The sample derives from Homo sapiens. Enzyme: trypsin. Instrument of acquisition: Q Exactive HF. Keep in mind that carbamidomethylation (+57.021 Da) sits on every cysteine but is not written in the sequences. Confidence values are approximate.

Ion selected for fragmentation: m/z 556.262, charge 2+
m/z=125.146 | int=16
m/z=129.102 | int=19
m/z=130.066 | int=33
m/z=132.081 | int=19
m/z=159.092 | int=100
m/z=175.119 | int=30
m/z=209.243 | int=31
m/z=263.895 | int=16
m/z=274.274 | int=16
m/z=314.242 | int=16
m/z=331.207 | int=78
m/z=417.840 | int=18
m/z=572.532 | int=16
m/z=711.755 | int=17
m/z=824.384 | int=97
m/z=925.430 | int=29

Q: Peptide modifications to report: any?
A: No, none to report.

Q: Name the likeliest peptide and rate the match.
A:
1. WTSYQDGVR (99%)

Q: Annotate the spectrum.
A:
159.09 Imm-W
175.12 y1
331.21 y3
824.38 y7
925.43 y8

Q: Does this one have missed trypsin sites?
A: None.

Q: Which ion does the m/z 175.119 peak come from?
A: At m/z 175.119: y1, corresponding to the last residue (R), charge 1+.

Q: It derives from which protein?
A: Nesprin-1 (SYNE1, Q8NF91), residues 3391 to 3399.